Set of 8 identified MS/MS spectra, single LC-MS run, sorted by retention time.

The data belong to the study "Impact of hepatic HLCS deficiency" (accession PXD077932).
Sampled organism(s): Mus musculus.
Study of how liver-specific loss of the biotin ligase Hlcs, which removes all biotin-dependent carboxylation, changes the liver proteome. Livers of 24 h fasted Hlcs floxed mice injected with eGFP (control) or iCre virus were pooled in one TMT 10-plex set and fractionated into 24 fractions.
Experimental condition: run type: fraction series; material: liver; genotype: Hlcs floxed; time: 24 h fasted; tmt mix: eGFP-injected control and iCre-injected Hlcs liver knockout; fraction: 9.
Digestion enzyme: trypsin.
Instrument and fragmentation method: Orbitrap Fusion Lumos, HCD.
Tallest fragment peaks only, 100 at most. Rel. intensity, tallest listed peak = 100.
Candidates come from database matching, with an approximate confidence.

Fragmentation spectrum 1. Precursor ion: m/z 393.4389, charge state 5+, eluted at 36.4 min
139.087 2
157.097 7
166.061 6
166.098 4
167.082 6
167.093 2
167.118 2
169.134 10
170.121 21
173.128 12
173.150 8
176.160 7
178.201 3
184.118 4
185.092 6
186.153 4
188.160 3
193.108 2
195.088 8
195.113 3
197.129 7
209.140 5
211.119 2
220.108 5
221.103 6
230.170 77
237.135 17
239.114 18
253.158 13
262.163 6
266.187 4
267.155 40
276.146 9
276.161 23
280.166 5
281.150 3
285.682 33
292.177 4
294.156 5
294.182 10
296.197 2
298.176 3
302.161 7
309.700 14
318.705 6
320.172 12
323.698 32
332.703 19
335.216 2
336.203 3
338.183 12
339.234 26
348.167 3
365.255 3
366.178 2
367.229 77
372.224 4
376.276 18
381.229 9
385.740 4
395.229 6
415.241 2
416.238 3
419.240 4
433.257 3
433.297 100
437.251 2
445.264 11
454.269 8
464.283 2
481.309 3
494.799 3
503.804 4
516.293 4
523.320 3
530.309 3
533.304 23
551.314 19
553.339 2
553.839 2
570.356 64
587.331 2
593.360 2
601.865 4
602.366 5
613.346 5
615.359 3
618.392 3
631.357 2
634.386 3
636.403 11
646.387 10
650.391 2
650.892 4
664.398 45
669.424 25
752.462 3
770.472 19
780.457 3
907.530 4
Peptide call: [+229.1629]-HPSLPPVVHTVHGK[+229.1629] 99%
Precursor error: +0.6 ppm
Matched intensity: 83%
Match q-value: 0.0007
Protein match: Liver carboxylesterase 1 (Ces1, Q8VCC2)
Location: 19-32
Specificity: one end was not made by the enzyme
Peak assignments:
ion	m/z
y1	376.28
y2	433.30
y3	570.36
y3++	285.68
y4	669.42
y4++	335.22
y5	770.47
y5++	385.74
y6	907.53
y6++	454.27
y7++	503.80
y7+++	336.20
y8++	553.34
y9++	601.87
y10++	650.39
b1	367.23
b1++	184.12
b2	464.28
b3	551.31
b3++	276.16
b4	664.40
b4++	332.70
b5++	381.23
y5-H2O	752.46
y6-H2O++	445.26
y7-H2O++	494.80
b3-H2O	533.30
b3-H2O++	267.16
b4-H2O	646.39
b4-H2O++	323.70
b5-H2O++	372.22
a1	339.23
a3	523.32
a4	636.40
internal PS-CO	157.10
internal PS-H2O	167.08
internal HG-CO	167.09
internal PP-CO	167.12
internal PV-CO	169.13
internal PS	185.09
internal HG	195.09
internal PP	195.11
internal PV	197.13
internal VH-CO	209.14
internal HT-CO	211.12
internal HT-H2O	221.10
internal VH	237.14
internal HT	239.11
internal PSL-H2O	280.17
internal VHG	294.16
internal PPV	294.18
internal PVV	296.20
internal PSL	298.18
internal VHT-H2O	320.17
internal VHT	338.18
internal PSLP	395.23
internal PVVH	433.26
internal VVHT	437.25
internal PPVVH	530.31
internal PPVVHT	631.36
tag ion	230.17
y8++ isotope	553.84
y9++ isotope	602.37

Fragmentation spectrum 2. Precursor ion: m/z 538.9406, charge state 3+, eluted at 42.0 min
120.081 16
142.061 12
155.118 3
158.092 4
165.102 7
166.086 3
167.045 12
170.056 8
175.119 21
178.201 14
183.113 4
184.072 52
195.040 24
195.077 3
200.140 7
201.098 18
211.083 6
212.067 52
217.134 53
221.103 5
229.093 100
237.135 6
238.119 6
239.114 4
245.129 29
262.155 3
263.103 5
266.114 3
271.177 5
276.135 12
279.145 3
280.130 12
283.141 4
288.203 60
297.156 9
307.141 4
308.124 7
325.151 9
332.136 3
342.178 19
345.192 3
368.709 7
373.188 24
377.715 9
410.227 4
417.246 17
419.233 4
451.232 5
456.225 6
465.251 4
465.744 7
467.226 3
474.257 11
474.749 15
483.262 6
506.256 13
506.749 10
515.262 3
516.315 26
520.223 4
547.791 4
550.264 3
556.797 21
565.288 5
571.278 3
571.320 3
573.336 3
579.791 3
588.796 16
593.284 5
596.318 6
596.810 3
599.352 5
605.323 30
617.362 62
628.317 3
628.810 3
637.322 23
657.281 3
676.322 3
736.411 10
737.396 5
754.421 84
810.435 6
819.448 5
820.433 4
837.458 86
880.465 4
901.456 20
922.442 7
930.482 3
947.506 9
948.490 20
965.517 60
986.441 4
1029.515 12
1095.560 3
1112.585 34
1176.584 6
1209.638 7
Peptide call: NNIPFQM[+15.9949]HTVELR 99%
Precursor error: +1.0 ppm
Matched intensity: 74%
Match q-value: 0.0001
Protein match: Glutathione S-transferase theta-1 (Gstt1, Q64471)
Location: 24-36
Peak assignments:
ion	m/z
y1	175.12
y2	288.20
y3	417.25
y4	516.32
y5	617.36
y6	754.42
y6++	377.72
y7	901.46
y7++	451.23
y8	1029.52
y8++	515.26
y9	1176.58
y9++	588.80
y10++	637.32
b2	229.09
b3	342.18
y1-NH3	158.09
y2-NH3	271.18
y5-H2O	599.35
y6-H2O	736.41
y6-NH3	737.40
y6-H2O++	368.71
y7-CH4SO	837.46
y7-CH4SO++	419.23
y8-CH4SO	965.52
y8-CH4SO++	483.26
y8-H2O++	506.26
y8-NH3++	506.75
y9-CH4SO	1112.59
y9-CH4SO++	556.80
y9-H2O++	579.79
y10-CH4SO	1209.64
y10-CH4SO++	605.32
y10-H2O++	628.32
y10-NH3++	628.81
b2-H2O	211.08
b2-NH3	212.07
b3-NH3	325.15
a2	201.10
internal PF-CO	217.13
internal HT-H2O	221.10
internal HT	239.11
internal PF	245.13
internal FQ	276.14
internal PFQ	373.19
internal HTVE	467.23
internal PFQM[+15.9949]	520.22
internal PFQM[+15.9949]H	657.28
imm F	120.08

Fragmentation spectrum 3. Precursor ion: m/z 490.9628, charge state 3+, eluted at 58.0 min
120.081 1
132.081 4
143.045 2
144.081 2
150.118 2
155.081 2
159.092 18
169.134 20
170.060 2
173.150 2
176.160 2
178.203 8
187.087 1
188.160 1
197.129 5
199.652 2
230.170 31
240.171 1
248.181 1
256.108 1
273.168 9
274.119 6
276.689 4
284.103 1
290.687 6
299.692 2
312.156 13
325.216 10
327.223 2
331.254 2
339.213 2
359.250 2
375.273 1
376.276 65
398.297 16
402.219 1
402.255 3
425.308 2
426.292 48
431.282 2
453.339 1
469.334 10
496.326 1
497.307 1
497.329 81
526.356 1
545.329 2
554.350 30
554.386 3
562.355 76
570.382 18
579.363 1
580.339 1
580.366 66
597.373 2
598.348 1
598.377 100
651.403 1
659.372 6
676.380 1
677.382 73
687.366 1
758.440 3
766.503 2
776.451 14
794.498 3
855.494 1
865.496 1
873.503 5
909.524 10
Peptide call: [+229.1629]-PVATPVDWK[+229.1629] 99%
Precursor error: +1.2 ppm
Matched intensity: 85%
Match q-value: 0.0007
Peak assignments:
ion	m/z
y1	376.28
y2	562.36
y3	677.38
y4	776.45
y5	873.50
b1	327.22
b2	426.29
b3	497.33
b4	598.38
b6	794.50
b7	909.52
y1-NH3	359.25
y2-NH3	545.33
y2-NH3++	273.17
y3-H2O	659.37
y4-H2O	758.44
y5-H2O	855.49
b4-H2O	580.37
a2	398.30
a3	469.33
a4	570.38
a6	766.50
internal PV-CO	169.13
internal PV	197.13
internal PVD	312.16
imm W	159.09
tag ion	230.17

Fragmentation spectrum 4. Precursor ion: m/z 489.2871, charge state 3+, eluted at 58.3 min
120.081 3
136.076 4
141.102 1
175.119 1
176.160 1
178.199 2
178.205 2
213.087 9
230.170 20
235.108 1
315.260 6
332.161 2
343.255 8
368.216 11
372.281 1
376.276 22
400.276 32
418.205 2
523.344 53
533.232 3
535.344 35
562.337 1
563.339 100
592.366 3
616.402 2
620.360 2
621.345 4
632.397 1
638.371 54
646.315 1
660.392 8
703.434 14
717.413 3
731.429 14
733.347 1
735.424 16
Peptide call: [+229.1629]-IGYPAPN[+0.9840]FK[+229.1629] 99%
Precursor error: +0.8 ppm
Matched intensity: 95%
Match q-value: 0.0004
Protein match: Peroxiredoxin-1 (Prdx1, P35700)
Location: 8-16
Peak assignments:
ion	m/z
y1	376.28
y2	523.34
y3	638.37
y4	735.42
y4++	368.22
b1	343.26
b2	400.28
b3	563.34
b4	660.39
b5	731.43
y3-H2O	620.36
y3-NH3	621.35
y4-H2O	717.41
a1	315.26
a2	372.28
a3	535.34
a4	632.40
a5	703.43
internal PN[+0.9840]	213.09
internal YPA	332.16
imm F	120.08
imm Y	136.08
tag ion	230.17

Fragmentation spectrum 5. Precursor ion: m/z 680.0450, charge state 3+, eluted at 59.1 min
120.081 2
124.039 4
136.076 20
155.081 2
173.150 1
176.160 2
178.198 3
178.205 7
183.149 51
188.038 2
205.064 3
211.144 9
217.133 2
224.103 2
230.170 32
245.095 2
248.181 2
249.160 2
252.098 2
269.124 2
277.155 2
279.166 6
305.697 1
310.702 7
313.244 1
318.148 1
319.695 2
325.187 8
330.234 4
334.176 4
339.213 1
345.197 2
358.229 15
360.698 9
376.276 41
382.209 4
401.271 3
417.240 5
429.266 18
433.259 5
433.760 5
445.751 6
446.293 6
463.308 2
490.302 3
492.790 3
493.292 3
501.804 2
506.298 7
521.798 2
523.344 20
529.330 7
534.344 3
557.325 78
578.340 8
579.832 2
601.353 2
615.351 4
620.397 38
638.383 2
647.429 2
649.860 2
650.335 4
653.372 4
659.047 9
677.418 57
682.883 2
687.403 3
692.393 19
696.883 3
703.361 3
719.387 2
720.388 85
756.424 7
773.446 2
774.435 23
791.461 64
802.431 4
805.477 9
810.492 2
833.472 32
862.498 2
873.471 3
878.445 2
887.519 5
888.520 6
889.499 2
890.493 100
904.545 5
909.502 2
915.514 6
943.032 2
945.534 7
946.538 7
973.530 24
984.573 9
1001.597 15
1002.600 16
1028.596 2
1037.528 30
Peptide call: [+229.1629]-QAQYLGM[+15.9949]PINGPFK[+229.1629] 99%
Precursor error: +0.4 ppm
Matched intensity: 83%
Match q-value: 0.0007
Peak assignments:
ion	m/z
y1	376.28
y2	523.34
y3	620.40
y3++	310.70
y4	677.42
y4++	339.21
y5	791.46
y6	904.55
y7	1001.60
b1	358.23
b2	429.27
b3	557.33
b4	720.39
b5	833.47
b6	890.49
b7	1037.53
y5-NH3	774.44
y6-NH3	887.52
y7-NH3	984.57
y7-NH3++	492.79
b4-NH3	703.36
b6-NH3	873.47
b7-CH4SO	973.53
a1	330.23
a2	401.27
a3	529.33
a4	692.39
a5	805.48
a6	862.50
internal GP	155.08
internal PI-CO	183.15
internal GM[+15.9949]	205.06
internal PI	211.14
internal M[+15.9949]P	245.10
internal YL-CO	249.16
internal NGP	269.12
internal YL	277.16
internal LGM[+15.9949]	318.15
internal PIN	325.19
internal YLG	334.18
internal PING	382.21
imm F	120.08
imm Y	136.08
tag ion	230.17
y7-NH3++ isotope	493.29
y6-NH3 isotope	888.52
y7 isotope	1002.60

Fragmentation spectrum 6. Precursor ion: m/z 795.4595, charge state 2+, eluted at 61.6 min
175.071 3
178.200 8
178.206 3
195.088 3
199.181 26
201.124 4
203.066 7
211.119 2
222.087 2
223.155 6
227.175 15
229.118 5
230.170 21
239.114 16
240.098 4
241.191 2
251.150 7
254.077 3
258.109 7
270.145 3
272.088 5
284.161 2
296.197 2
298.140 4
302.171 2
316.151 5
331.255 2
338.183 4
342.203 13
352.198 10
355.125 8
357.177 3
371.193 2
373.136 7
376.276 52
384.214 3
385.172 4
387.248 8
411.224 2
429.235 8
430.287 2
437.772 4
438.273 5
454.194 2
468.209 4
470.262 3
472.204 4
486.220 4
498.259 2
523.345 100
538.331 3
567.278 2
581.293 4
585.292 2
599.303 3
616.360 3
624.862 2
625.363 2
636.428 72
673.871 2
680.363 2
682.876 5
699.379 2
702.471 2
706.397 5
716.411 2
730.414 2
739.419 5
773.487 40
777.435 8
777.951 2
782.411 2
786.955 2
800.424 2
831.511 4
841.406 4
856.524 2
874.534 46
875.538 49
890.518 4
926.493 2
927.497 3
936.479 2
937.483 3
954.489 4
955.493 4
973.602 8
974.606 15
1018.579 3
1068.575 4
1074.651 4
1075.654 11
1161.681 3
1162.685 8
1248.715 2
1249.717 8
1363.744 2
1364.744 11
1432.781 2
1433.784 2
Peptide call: LLDSSTVTHLFK[+229.1629] 99%
Precursor error: +1.1 ppm
Matched intensity: 69%
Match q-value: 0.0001
Protein match: Proteasome subunit alpha type-6 (Psma6, Q9QUM9)
Location: 60-71
Peak assignments:
ion	m/z
y1	376.28
y2	523.35
y3	636.43
y4	773.49
y5	874.53
y6	973.60
y7	1074.65
y8	1161.68
y9	1248.72
y9++	624.86
y10	1363.74
b2	227.18
b3	342.20
b4	429.24
b9	954.49
y5-H2O	856.52
b4-H2O	411.22
b5-H2O	498.26
b6-H2O	599.30
b9-H2O	936.48
a2	199.18
a9	926.49
internal SS	175.07
internal TV	201.12
internal DS	203.07
internal TH-CO	211.12
internal HL-CO	223.16
internal LD	229.12
internal TH	239.11
internal HL	251.15
internal TVT-H2O	284.16
internal LDS-H2O	298.14
internal TVT	302.17
internal LDS	316.15
internal VTH	338.18
internal THL	352.20
tag ion	230.17
y9++ isotope	625.36
y5 isotope	875.54
b9 isotope	955.49

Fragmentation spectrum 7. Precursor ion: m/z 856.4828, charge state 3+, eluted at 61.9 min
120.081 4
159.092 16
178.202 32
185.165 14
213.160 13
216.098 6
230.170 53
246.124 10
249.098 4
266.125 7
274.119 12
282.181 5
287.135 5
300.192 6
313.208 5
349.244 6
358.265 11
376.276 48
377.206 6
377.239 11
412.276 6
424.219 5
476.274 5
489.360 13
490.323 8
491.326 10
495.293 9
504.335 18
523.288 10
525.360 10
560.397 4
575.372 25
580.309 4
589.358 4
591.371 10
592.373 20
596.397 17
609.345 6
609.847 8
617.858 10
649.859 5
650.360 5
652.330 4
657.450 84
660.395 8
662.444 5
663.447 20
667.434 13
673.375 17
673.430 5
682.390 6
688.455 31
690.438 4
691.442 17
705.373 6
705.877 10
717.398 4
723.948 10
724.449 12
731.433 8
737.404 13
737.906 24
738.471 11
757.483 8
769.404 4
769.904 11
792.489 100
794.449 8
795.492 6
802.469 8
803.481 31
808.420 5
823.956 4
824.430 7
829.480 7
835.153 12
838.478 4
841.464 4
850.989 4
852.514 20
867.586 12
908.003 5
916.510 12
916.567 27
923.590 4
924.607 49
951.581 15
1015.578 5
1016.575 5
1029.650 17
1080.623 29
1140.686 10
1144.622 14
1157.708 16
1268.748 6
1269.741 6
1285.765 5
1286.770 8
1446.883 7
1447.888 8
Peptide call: [+229.1629]-M[+15.9949]VLAAAGGVEHQQLLDLAQK[+229.1629] via the M+1 peak 90%
Matched intensity: 42%
Protein match: Cytochrome b-c1 complex subunit 1, mitochondrial (Uqcrc1, Q9CZ13)
Location: 229-248
Peak assignments:
ion	m/z
y1	376.28
y2	504.34
y3	575.37
y4	688.46
y5	803.48
y6	916.57
y7	1029.65
y8	1157.71
y9	1285.77
b1	377.21
b2	476.27
b3	589.36
b4	660.40
b5	731.43
b6	802.47
b8	916.51
b9	1015.58
b10	1144.62
b12++	705.37
b13++	769.40
y1-H2O	358.27
y8-NH3	1140.69
y9-NH3	1268.75
b2-CH4SO	412.28
b3-CH4SO	525.36
b4-CH4SO	596.40
b5-CH4SO	667.43
b6-CH4SO	738.47
b7-CH4SO	795.49
b8-CH4SO	852.51
b9-CH4SO	951.58
b10-CH4SO	1080.62
tag ion	230.17
b12++ isotope	705.88
b13++ isotope	769.90
b9 isotope	1016.58
y9-NH3 isotope	1269.74
y9 isotope	1286.77

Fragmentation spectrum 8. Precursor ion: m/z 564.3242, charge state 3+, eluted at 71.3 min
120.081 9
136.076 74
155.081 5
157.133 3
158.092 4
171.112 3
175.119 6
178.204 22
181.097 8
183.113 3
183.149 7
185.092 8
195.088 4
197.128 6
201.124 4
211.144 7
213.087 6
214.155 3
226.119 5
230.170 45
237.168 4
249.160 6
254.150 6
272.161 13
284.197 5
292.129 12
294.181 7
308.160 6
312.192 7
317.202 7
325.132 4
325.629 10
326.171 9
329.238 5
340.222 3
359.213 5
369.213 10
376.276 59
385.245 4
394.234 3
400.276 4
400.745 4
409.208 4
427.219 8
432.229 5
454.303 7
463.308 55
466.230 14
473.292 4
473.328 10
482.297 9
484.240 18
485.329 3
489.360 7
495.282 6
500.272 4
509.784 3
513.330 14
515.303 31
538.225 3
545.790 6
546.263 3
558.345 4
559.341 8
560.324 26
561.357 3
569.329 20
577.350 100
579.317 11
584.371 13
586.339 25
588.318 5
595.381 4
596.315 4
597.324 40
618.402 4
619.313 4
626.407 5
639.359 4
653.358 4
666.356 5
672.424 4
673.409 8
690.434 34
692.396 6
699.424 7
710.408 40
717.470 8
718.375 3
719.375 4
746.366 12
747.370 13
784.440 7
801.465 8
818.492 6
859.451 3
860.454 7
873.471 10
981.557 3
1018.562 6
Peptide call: DPLTGILYQINSK[+229.1629] 99%
Precursor error: +0.2 ppm
Matched intensity: 65%
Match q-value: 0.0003
Protein match: Macrophage mannose receptor 1 (Mrc1, Q61830)
Location: 223-235
Peak assignments:
ion	m/z
y1	376.28
y2	463.31
y3	577.35
y4	690.43
y5	818.49
y6	981.56
b2	213.09
b3	326.17
b4	427.22
b5	484.24
b6	597.32
b7	710.41
b8	873.47
y3-H2O	559.34
y3-NH3	560.32
y4-H2O	672.42
y4-NH3	673.41
y5-NH3	801.47
y5-H2O++	400.75
b3-H2O	308.16
b4-H2O	409.21
b5-H2O	466.23
b6-H2O	579.32
b7-H2O	692.40
a2	185.09
a6	569.33
internal GI	171.11
internal PL-CO	183.15
internal PL	211.14
internal LTG-H2O	254.15
internal LTG	272.16
internal GIL	284.20
internal YQ	292.13
internal PLT-H2O	294.18
internal PLT	312.19
internal PLTG	369.21
internal LTGI	385.25
internal PLTGI	482.30
internal PLTGIL	595.38
imm Y	136.08
tag ion	230.17